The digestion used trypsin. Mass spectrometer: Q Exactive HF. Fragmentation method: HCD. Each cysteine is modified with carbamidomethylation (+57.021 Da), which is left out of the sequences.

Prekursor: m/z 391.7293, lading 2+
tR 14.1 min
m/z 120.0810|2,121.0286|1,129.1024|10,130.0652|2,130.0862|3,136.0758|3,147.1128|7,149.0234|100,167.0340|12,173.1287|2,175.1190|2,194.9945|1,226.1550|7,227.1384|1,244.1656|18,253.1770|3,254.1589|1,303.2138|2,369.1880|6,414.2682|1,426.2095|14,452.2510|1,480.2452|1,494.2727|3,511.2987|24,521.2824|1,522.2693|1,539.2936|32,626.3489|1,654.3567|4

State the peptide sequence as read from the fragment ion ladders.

The precursor ion (m/z 391.7293, charge 2+) has a neutral mass of 781.444 Da.

Beginning at water plus a proton (19.018), read the y ions from the C-terminus:
y1 147.1128: +128.0950 = K
y2 244.1656: +97.0528 = P
y4 414.2682: +170.1026 = a gap that could be A + V, or G + L/I
y6 626.3489: +212.0807 = a gap that could be D + P
Delta (MH+ - last y): 156.10 = R

b series, N-terminal residue first, counted from a proton (1.007):
b2 254.1589: +253.1516 = a gap that could be P + R
b3 369.1880: +115.0291 = D
b4 426.2095: +57.0215 = G
b5 539.2936: +113.0841 = L/I
What remains between the final b ion and the whole peptide (MH+, less water)? 225.15 = a gap that could be K + P

Across the two ladders, b 254.1589 to the complement of y 626.3489: 97.05 = P

Peptide matched to the spectrum: RPDGLPK, computed mass 781.445 Da. The mass differences alone cannot distinguish L from I.

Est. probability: 0.99
Peak assignments: 129.1024 -> y1-H2O; 130.0862 -> y1-NH3; 147.1128 -> y1; 226.1550 -> y2-H2O; 227.1384 -> y2-NH3; 244.1656 -> y2; 254.1589 -> b2; 369.1880 -> b3; 414.2682 -> y4; 426.2095 -> b4; 480.2452 -> internal PDGLP; 511.2987 -> a5; 521.2824 -> b5-H2O; 522.2693 -> b5-NH3; 539.2936 -> b5; 626.3489 -> y6